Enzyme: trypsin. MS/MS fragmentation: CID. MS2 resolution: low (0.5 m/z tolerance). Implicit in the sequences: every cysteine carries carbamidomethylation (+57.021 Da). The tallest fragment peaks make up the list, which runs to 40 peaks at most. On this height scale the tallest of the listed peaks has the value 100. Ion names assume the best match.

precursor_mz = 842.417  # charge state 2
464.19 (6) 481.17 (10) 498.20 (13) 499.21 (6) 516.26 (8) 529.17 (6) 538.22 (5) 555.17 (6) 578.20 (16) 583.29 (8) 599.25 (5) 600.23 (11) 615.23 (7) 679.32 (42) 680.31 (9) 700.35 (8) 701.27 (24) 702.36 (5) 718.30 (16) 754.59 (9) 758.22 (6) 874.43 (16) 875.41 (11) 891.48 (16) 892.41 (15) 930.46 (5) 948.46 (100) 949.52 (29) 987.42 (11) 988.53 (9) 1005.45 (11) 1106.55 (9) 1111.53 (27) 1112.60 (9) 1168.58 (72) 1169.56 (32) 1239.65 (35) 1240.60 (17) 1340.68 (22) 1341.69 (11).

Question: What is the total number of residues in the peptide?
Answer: The peptide is 17 residues long.

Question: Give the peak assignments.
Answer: {"y4": 464.19, "y5": 578.20, "y6": 679.32, "y8": 891.48, "y9": 948.46, "y10": 1111.53, "y11": 1168.58, "y12": 1239.65, "y13": 1340.68, "b6": 516.26, "b10": 892.41, "b11": 1005.45, "b12": 1106.55, "y9-18": 930.46, "y15-18^2": 754.59, "b6-18": 498.20, "b7-18": 555.17, "b8-18": 718.30, "b11-18": 987.42, "b10-18 or y8-17": 874.43, "y6+i": 680.31, "y9+i": 949.52, "b11-18+i": 988.53, "y10+i": 1112.60, "y11+i": 1169.56, "y12+i": 1240.60, "y13+i": 1341.69}

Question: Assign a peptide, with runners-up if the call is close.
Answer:
#1 GTNATAGYGVITNTTDK - 99%